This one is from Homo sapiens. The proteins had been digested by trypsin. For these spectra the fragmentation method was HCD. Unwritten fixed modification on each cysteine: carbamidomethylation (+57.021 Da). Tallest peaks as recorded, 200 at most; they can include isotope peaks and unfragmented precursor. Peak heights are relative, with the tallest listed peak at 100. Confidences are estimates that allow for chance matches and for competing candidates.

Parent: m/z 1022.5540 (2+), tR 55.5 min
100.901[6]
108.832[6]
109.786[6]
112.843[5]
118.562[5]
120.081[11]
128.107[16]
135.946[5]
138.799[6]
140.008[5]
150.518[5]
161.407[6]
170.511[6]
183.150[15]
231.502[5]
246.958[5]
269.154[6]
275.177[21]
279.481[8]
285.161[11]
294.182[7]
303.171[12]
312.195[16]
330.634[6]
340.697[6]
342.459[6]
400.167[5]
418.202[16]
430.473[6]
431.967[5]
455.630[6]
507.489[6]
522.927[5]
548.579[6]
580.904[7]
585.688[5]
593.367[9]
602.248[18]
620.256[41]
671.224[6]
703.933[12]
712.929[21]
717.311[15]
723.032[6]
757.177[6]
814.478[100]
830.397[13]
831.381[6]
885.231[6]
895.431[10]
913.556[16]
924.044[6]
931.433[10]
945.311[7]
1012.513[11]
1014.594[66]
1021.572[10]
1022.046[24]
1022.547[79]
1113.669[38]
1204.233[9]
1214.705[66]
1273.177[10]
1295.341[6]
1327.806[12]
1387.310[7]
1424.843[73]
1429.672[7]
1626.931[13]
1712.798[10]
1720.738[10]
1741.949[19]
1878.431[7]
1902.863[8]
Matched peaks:
120.081 Imm-F
128.107 a1
275.177 a2
285.161 b2-18
294.182 PIT-18 internal
303.171 b2
312.195 PIT internal
418.202 b3
602.248 b5-18
620.256 b5
703.933 y13-18^2+
712.929 y13^2+
717.311 b6
814.478 y7
830.397 b7
913.556 y8
931.433 b8
1012.513 b9-18
1014.594 y9
1113.669 y10
1214.705 y11
1327.806 y12
1424.843 y13
1626.931 y15
1741.949 y16
First choice: [Acetyl]-LFDSDPITVTVPVEVSRK [0.99]
Calculated mass: 2043.0888 Da; Share of listed intensity explained: 61%; Bond coverage: 9 of 17; Protein match: Clusterin (CLU, P10909); Residues the ladder does not order: L1-F2, S4-D5, P12-K18